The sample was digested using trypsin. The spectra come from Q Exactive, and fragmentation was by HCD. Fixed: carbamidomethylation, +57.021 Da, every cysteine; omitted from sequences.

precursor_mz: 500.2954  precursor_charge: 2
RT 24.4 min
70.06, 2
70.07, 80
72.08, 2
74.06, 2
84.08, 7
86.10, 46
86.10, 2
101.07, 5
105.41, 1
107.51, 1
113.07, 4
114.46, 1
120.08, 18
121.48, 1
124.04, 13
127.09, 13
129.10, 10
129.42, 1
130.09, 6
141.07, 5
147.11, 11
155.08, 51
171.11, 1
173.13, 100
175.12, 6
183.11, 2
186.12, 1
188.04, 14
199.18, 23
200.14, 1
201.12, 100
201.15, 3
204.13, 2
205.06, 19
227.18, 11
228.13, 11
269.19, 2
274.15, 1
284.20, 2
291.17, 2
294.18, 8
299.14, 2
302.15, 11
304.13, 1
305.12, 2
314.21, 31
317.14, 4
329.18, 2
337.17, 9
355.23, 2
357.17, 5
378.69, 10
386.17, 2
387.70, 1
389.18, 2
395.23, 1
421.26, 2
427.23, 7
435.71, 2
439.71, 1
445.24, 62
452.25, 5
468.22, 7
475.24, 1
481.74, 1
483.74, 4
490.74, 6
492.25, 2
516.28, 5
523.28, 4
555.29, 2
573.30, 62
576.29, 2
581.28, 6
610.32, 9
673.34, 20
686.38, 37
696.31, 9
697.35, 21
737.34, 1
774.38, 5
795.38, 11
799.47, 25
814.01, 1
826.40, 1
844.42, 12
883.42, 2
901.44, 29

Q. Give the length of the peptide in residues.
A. The peptide has 11 residues.

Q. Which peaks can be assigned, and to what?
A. 147.11 (y1 +K), 204.13 (y2 +G), 291.17 (y3 +S), 445.24 (y5 +PG), 516.28 (y6 +A), 573.30 (y7 +G), 686.38 (y8 +L), 799.47 (y9 +I), 201.12 (b2 +TV), 314.21 (b3 +I), 129.10 (y1-H2O), 130.09 (y1-NH3), 186.12 (y2-H2O), 427.23 (y5-H2O), 555.29 (y7-H2O), 183.11 (b2-H2O), 74.06 (a1), 173.13 (a2), 171.11 (internal-LG), 199.18 (internal-IL-CO), 227.18 (internal-IL), 284.20 (internal-ILG), 299.14 (internal-PGSG), 355.23 (internal-ILGA), 70.07 (immonium P), 72.08 (immonium V), 84.08 (immonium K-NH3), 86.10 (immonium L/I)

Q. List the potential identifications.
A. TVILGAPGSGK - very high
Probable second peptide in the scan: PGFSSAGTFK, charge 2, m/z 499.75; its peaks: 155.08 (b2), 294.18 (y2), 302.15 (b3), 389.18 (b4), 395.23 (y3), 452.25 (y4), 523.28 (y5), 610.32 (y6), 697.35 (y7), 844.42 (y8), 901.44 (y9)